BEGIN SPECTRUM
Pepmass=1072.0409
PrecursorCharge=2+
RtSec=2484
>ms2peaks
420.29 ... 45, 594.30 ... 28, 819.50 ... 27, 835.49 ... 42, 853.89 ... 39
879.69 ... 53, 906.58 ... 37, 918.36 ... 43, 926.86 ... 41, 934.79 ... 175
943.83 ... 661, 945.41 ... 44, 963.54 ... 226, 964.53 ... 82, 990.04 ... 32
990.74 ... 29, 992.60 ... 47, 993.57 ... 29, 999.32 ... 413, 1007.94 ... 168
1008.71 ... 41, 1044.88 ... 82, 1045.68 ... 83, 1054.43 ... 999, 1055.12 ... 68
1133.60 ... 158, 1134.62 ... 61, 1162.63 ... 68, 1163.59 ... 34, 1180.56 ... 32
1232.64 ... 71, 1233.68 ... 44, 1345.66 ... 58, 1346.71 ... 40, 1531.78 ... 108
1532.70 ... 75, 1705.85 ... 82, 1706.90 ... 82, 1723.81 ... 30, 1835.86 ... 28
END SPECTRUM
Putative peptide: EKPQEGEIVAVGSGARDESGK - 99%
Modifications: none; Chemical formula: C88H147N27O35; Precursor mass error: +5.6 ppm; Backbone bonds with an ion: 11 of 20; Protein match: Co-chaperonin GroES (groES, B5ZRD7); Protein positions: 36-56; Precursor neutral mass: 2142.067 Da; Residues the ladder does not order: P3-E5, G6-E7, A10-V11, G14-D17, E18-G20
Fragment annotation: 420.29 [y4], 819.50 [y8], 906.58 [y9], 963.54 [y10], 1133.60 [y12], 1232.64 [y13], 1345.66 [y14], 1531.78 [y16], 943.83 [y19^2], 1007.94 [y20^2], 1180.56 [b11], 1723.81 [b17], 999.32 [b20^2], 945.41 [y10-H2O], 934.79 [y19-H2O^2], 594.30 [b5-H2O], 992.60 [b9-H2O], 1162.63 [b11-H2O], 1705.85 [b17-H2O], 1835.86 [b18-NH3], 964.53 [y10 M+1], 1134.62 [y12 M+1], 1233.68 [y13 M+1], 1346.71 [y14 M+1], 1532.70 [y16 M+1]

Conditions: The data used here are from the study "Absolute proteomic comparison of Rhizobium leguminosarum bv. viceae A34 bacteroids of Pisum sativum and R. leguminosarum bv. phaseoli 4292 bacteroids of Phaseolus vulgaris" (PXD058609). Experimental condition: material: root nodule bacteroids. Digestion protease: trypsin. The measurements used LTQ Orbitrap as the mass spectrometer and CID for fragmentation. MS2 resolution: low (0.5 m/z tolerance).